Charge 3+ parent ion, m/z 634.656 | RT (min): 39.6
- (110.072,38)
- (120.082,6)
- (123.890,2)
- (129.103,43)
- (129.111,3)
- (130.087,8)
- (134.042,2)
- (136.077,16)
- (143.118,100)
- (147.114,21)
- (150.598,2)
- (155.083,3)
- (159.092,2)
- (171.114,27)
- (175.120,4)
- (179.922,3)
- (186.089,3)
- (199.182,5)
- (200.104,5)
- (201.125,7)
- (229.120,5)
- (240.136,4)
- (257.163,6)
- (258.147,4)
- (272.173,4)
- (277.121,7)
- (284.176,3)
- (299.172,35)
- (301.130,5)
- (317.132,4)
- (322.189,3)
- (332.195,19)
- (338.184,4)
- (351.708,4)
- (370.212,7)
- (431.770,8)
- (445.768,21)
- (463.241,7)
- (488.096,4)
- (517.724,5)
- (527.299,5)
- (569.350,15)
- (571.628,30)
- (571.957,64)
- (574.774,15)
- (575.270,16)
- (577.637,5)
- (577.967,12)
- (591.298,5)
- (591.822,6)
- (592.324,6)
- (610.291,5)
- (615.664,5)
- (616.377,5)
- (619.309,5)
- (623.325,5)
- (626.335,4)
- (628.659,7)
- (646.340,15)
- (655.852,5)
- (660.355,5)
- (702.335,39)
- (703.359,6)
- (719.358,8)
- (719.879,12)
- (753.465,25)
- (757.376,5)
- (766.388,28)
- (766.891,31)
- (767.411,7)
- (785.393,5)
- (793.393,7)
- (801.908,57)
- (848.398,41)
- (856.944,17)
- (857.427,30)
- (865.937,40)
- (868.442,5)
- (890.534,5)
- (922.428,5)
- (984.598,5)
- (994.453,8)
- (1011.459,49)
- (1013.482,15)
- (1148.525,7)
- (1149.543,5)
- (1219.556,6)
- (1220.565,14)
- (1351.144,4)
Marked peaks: 147.11 = y1, 332.20 = y3, 463.24 = y4, 591.30 = y5, 719.36 = y6, 848.40 = y7, 1011.46 = y8, 1148.53 = y9, 574.77 = y9++, 1219.56 = y10, 610.29 = y10++, 702.34 = y12++, 766.39 = y13++, 592.32 = b11++, 129.10 = y1-H2O, 130.09 = y1-NH3, 257.16 = y2-H2O, 258.15 = y2-NH3, 994.45 = y8-NH3, 757.38 = y13-H2O++, 628.66 = parent-H2O+++, 317.13 = internal QMG, 322.19 = internal IAH, 110.07 = immonium H, 136.08 = immonium Y, 766.89 = y13++ iso1
Peptide: AAVEKAIAHYEQQMGQK (strong, 90%)
Calculated monoisotopic mass: 1900.9465 Da | Species: Homo sapiens | Measured neutral mass: 1900.946 Da | Stretches of unproven order: A1-E4, A6-I7, G15-Q16

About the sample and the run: Taxon: Homo sapiens. These are HCD spectra.